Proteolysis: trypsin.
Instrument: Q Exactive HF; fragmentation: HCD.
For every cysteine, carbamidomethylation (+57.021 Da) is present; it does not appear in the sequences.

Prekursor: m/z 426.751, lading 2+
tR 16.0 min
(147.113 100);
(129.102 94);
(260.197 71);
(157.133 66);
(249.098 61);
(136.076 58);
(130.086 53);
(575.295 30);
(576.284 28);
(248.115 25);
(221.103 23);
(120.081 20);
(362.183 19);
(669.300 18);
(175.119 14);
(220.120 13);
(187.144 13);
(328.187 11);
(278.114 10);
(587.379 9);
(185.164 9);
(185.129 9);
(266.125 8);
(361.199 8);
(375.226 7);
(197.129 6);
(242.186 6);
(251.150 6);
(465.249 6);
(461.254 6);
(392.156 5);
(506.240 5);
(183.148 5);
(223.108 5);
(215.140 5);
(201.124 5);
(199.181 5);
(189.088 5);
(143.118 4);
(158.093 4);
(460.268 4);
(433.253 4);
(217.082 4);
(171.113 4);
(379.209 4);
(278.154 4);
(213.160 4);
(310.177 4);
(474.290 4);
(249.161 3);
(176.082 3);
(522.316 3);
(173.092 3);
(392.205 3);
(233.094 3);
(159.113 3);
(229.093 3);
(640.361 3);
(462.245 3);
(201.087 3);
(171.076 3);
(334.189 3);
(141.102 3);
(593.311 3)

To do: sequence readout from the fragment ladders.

A precursor at m/z 426.751 with charge 2+ means a neutral mass of 851.487 Da.

y-ion series, C-terminus onward, starting at 19.018 (water plus a proton):
y1 147.113: +128.095 = K
y2 260.197: +113.084 = L/I
y3 375.226: +115.029 = D
y4 474.290: +99.064 = V
y5 587.379: +113.089 = L/I
Going from the last y ion to the whole peptide (MH+): 265.12 = maybe H + Q; order not shown

Reading the b ions from the N-terminus, with a proton (1.007) as the start:
b2 266.125: +265.118 = maybe H + Q; order not shown
b3 379.209: +113.084 = L/I
b5 593.311: +214.102 = maybe D + V; order not shown
The whole peptide (MH+ - H2O) lies 241.17 above the last b ion, matching maybe K + L/I; order not shown

From these steps alone: (265.118 Da)LVDLK. I and L are not distinguished.

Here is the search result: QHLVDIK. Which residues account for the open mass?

QH accounts for the 265.118 gap (calc. 265.117).
Calculated mass 851.487 Da; observed 851.487 Da.

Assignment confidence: secure
Peak annotations:
y1-H2O: 129.102
y1-NH3: 130.086
y1: 147.113
int(LV-CO): 185.164
int(LV): 213.160
y2-H2O: 242.186
b2-H2O: 248.115
b2-NH3: 249.098
int(HL): 251.150
y2: 260.197
b2: 266.125
int(LVD): 328.187
b3-H2O: 361.199
b3-NH3: 362.183
y3: 375.226
b3: 379.209
b4-H2O: 460.268
b4-NH3: 461.254
int(HLVD): 465.249
y4: 474.290
b5-H2O: 575.295
b5-NH3: 576.284
y5: 587.379
b5: 593.311